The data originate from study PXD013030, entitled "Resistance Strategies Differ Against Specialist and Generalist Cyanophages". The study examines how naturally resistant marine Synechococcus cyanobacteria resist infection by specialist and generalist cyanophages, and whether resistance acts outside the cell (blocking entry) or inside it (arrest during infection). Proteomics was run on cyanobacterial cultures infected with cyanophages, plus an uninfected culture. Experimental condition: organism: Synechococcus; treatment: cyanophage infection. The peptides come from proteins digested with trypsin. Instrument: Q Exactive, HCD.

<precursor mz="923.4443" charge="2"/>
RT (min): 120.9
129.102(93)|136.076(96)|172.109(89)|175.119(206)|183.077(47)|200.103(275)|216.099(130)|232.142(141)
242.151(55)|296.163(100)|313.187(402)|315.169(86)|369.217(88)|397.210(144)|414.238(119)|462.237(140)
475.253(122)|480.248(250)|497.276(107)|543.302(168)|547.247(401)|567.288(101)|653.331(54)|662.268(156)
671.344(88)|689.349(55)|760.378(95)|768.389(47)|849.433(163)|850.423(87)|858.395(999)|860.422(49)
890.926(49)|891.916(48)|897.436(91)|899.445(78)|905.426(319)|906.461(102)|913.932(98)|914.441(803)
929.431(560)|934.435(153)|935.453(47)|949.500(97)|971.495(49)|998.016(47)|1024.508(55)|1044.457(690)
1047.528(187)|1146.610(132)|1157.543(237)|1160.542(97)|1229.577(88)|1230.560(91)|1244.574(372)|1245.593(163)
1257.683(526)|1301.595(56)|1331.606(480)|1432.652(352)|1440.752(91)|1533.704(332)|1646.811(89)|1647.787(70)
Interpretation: QALTTSSLDAPVN[+0.9840]GEEGR
Posterior probability: 0.99
Modified residues: deamidation on N13 | Calculated mass: 1844.8752 Da | Intensity explained: 61% | Bond coverage: 13 of 17 | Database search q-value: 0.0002 | Precursor neutral mass: 1844.874 Da
Ion assignments: 172.11: a2 | 175.12: y1 | 183.08: b2-NH3 | 200.10: b2 | 232.14: y2 | 296.16: b3-NH3 | 313.19: b3 | 397.21: b4-NH3 | 414.24: b4 | 497.28: b5-H2O | 547.25: y5 | 662.27: y6 | 689.35: b7 | 858.40: y8 | 899.45: b9-H2O | 914.44: prec-H2O++ | 929.43: y9 | 1044.46: y10 | 1157.54: y11 | 1244.57: y12 | 1331.61: y13 | 1432.65: y14 | 1533.70: y15